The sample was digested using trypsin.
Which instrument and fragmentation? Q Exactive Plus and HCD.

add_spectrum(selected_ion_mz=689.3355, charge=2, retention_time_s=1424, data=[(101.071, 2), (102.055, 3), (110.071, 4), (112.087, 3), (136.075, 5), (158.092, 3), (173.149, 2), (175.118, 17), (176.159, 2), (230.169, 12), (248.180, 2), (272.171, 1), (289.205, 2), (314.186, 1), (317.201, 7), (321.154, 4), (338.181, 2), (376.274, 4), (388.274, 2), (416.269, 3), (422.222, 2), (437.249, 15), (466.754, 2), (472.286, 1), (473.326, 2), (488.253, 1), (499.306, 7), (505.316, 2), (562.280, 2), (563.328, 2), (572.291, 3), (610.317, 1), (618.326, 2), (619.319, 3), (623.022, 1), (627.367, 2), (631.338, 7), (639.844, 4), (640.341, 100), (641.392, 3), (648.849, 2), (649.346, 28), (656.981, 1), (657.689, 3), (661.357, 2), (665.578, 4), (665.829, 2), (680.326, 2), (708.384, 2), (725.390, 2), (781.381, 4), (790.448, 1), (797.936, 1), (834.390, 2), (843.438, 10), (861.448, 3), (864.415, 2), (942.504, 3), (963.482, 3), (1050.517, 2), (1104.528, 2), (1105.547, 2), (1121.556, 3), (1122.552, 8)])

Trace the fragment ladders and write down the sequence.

The 2+ precursor at m/z 689.3355 corresponds to a neutral mass of 1376.656 Da.

y series, read from the C-terminus, beginning at water plus a proton (19.018):
y1 175.118: +156.100 = R
y2 338.181: +163.063 = Y
y3 437.249: +99.068 = V
y ion 781.381: +344.132 = a stretch of undetermined residues
From the last y ion to the intact peptide (MH+): 596.28 = a stretch of undetermined residues

b-ion ladder, read starting at the N-terminus, from a single proton (1.007):
b1 317.201: +316.194 = S with the terminal +229.16
b2 416.269: +99.068 = V

Across the two ladders, b 416.269 to the complement of y 781.381: 181.02 = T(+79.97)

These singly charged ions give only part of the sequence: [+229.1629]-SVT[+79.9663]<344.132>VYR.

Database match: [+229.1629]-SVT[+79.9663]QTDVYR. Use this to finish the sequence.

QTD accounts for the 344.132 gap (calc. 344.133).
Calculated mass 1376.654 Da; observed 1376.656 Da.

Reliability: high, 99%
Fragment assignments:
101.071	imm Q
112.087	imm R-NH3
136.075	imm Y
158.092	y1-NH3
175.118	y1
230.169	whole tag
289.205	a1
317.201	b1
321.154	y2-NH3
338.181	y2
388.274	a2
416.269	b2
437.249	y3
499.306	b3-H3PO4
627.367	b4-H3PO4
640.341	parent-H3PO4²⁺
680.326	parent-H2O²⁺
781.381	y6
843.438	b6-H3PO4
864.415	y7-H3PO4
942.504	b7-H3PO4
963.482	y8-H3PO4